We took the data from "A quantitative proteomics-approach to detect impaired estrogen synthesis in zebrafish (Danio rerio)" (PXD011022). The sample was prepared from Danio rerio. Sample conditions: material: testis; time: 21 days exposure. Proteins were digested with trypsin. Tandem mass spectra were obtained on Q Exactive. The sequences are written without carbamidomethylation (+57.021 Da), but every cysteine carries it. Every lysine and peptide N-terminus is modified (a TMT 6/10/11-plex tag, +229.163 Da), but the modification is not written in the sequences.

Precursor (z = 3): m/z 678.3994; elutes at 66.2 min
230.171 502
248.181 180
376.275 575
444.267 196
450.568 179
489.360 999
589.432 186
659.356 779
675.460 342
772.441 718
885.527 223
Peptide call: VDQSILTGESVSVIK
Match confidence: 60%
Could also be: VDQSILTGESVSVLK, probability 40%
Mass alone cannot separate the I and L versions.
Labelled peaks for the first candidate:
489.360,y2
659.356,b4
772.441,b5
376.275,y1
230.171,cleaved tag
675.460,y4
885.527,b6
444.267,b2